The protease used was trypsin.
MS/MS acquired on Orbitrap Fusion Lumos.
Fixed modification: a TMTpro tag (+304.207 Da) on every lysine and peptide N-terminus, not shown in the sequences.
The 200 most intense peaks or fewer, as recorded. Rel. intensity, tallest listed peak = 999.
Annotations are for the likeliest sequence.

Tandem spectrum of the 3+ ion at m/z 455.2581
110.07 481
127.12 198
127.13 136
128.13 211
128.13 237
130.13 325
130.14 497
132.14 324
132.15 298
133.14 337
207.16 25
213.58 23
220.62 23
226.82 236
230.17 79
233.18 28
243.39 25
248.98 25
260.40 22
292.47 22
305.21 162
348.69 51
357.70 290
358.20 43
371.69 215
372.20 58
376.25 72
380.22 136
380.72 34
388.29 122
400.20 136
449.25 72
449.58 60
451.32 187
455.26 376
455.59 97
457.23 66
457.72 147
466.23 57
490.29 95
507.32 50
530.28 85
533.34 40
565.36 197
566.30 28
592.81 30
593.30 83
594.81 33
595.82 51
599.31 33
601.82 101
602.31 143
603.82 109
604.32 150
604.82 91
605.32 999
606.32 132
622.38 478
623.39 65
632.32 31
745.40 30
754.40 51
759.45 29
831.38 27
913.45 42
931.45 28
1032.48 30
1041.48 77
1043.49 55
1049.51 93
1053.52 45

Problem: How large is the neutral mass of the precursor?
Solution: 1362.752 Da = 3 × (m/z − 1.00728).

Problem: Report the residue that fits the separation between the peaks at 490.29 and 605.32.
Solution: With a residue mass of 115.03, aspartate (D) matches the gap of 115.03.

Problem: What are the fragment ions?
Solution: 110.07 [imm(H)], 127.12 [reporter ion], 127.13 [reporter ion], 128.13 [reporter ion], 128.13 [reporter ion], 130.13 [reporter ion], 130.14 [reporter ion], 132.14 [reporter ion], 132.15 [reporter ion], 133.14 [reporter ion], 305.21 [cleaved tag], 371.69 [b5(2+)], 372.20 [b5(2+)+i], 376.25 [b1], 380.22 [y4(2+)], 380.72 [y4(2+)+i], 400.20 [b6(2+)], 449.25 [precursor-H2O(3+)], 449.58 [precursor-NH3(3+)], 451.32 [y1], 455.26 [precursor(3+)], 455.59 [precursor(3+)+i], 457.23 [b7(2+)], 490.29 [b3], 565.36 [y2], 605.32 [b4], 606.32 [b4+i], 622.38 [y3], 623.39 [y3+i], 759.45 [y4], 913.45 [b7]

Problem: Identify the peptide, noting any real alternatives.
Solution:
1) AGGDHGNK [secure]

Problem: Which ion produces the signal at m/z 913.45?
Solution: m/z 913.45 = b7; the first 7 residues (AGGDHGN), charge 1+.

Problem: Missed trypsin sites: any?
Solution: No, none.

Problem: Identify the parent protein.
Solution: 6,7-dimethyl-8-ribityllumazine synthase (ribH, P61720), residues 116 to 123.

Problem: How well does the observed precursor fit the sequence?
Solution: Using the theoretical m/z of 455.2573, one obtains an error of +1.7 ppm.